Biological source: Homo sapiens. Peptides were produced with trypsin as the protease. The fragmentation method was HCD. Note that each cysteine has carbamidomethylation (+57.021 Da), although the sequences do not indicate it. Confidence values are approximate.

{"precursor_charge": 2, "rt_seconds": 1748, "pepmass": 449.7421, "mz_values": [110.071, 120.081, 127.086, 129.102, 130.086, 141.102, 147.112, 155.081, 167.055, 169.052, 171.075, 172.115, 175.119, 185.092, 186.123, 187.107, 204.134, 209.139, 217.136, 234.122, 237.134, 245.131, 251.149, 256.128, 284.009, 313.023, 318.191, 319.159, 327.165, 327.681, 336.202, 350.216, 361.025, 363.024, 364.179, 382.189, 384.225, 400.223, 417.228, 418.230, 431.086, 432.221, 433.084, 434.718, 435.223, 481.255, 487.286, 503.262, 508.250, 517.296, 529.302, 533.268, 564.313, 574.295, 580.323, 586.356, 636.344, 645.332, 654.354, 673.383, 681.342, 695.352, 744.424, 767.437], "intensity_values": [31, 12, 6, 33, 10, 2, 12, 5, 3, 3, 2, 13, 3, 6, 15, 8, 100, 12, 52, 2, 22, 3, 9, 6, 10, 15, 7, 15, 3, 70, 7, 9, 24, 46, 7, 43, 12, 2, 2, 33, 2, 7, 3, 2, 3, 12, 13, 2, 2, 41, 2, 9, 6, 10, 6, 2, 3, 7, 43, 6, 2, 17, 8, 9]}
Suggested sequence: MLHVVDGK
Match confidence: 0.99
Mods: none | Theoretical neutral mass: 897.4742 Da | Matched intensity: 71% | Cleavages seen: 7 of 7 | Protein's organism: Homo sapiens | Measured neutral mass: 897.470 Da
Ion assignments: y1 147.112 | y2 204.134 | y3 319.159 | y4 418.230 | y5 517.296 | y6 654.354 | y6++ 327.681 | y7 767.437 | y7++ 384.225 | b2 245.131 | b3 382.189 | b4 481.255 | b5 580.323 | b6 695.352 | y1-H2O 129.102 | y1-NH3 130.086 | y2-H2O 186.123 | y2-NH3 187.107 | y6-H2O 636.344 | b3-H2O 364.179 | a2 217.136 | internal-HV-CO 209.139 | internal-HV 237.134 | internal-LH 251.149 | internal-HVV 336.202 | internal-LHV 350.216 | imm H 110.071